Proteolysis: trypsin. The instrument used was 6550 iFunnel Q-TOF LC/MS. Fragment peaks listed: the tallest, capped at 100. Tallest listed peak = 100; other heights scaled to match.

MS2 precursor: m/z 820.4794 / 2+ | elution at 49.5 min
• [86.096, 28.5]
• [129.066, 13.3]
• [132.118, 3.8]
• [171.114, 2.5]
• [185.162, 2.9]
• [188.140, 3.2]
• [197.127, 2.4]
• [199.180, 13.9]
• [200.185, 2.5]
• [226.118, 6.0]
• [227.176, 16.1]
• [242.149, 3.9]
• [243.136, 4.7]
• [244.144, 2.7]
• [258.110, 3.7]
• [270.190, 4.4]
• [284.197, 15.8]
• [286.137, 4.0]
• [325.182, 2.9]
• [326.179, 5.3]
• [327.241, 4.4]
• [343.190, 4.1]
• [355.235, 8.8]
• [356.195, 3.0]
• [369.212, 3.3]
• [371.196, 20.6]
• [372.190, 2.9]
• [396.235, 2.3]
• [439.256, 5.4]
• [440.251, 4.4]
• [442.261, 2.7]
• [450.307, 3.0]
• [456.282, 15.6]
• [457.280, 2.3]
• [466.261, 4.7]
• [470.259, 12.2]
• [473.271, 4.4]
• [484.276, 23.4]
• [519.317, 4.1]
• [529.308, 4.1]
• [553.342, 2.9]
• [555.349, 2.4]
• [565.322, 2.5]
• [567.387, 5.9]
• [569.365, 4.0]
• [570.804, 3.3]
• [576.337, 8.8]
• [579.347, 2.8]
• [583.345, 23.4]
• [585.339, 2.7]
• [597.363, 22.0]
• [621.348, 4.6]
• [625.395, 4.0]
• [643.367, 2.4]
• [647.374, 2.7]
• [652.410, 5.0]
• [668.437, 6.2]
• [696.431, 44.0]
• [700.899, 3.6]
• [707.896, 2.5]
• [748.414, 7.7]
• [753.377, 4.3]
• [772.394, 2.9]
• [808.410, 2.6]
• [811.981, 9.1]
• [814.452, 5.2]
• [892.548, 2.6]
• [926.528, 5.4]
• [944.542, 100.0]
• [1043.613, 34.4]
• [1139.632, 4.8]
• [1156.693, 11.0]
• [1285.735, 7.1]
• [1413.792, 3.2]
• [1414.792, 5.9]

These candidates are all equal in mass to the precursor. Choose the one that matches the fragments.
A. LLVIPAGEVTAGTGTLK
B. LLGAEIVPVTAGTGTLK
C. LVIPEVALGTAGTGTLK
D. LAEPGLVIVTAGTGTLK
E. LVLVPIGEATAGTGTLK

B
Count of matched b and y ions: 7 for A, 17 for B, 5 for C, 5 for D and 5 for E.

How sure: 0.99
Ion assignments: imm L/I at 86.10 | internal GA at 129.07 | internal LG at 171.11 | internal VP at 197.13 | a2 at 199.18 | a2 isotope at 200.19 | b2 at 227.18 | internal LGA at 242.15 | internal EI at 243.14 | internal GAE at 258.11 | b3 at 284.20 | a4 at 327.24 | b4 at 355.24 | internal PVTA at 369.21 | internal LGAE at 371.20 | internal EIVP at 439.26 | a5 at 456.28 | b5-18 at 466.26 | b5 at 484.28 | y5 at 519.32 | a6 at 569.37 | y6 at 576.34 | b6-18 at 579.35 | b6 at 597.36 | y13^2 at 643.37 | y7 at 647.37 | a7 at 668.44 | b7 at 696.43 | y8 at 748.41 | parent-17^2 at 811.98 | b9 at 892.55 | y10-18 at 926.53 | y10 at 944.54 | y11 at 1043.61 | y12 at 1156.69 | y13 at 1285.74 | y15 at 1413.79